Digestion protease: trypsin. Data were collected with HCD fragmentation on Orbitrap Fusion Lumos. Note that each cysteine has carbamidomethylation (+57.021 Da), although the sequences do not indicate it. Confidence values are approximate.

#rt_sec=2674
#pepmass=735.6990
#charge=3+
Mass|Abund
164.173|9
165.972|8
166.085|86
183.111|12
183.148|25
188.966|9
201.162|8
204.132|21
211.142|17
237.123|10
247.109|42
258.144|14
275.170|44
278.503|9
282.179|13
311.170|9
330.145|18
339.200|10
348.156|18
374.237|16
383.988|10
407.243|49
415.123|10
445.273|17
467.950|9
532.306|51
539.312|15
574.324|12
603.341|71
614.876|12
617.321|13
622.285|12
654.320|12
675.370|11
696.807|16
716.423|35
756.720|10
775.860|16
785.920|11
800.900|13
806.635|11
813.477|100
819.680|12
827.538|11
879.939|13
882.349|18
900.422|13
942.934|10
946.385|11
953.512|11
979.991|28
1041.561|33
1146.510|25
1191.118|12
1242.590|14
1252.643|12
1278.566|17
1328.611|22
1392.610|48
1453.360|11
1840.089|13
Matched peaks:
  204.132 y2
  275.170 y3
  374.237 y4
  445.273 y5
  532.306 y6
  603.341 y7
  716.423 y8
  813.477 y9
  407.243 y9++
  1041.561 y12
  800.900 y17++
  879.939 y19++
  979.991 y21++
  247.109 b2
  348.156 b3
  900.422 b9
  1278.566 b13
  1392.610 b14
  696.807 b14++
  258.144 y3-NH3
  183.111 b2-CH4SO
  330.145 b3-H2O
  1146.510 b11-H2O
  1328.611 b14-CH4SO
  183.148 internal PL-CO
  211.142 internal PL
  282.179 internal PLA
  539.312 internal PLASAV
Best candidate: VM[+15.9949]TVGTHGTTYGGNPLASAVAGK (99%)
Molecular formula: C94H153N27O32S
Theoretical neutral mass: 2204.0896 Da
Precursor mass error: -6.5 ppm
Intensity explained: 65%
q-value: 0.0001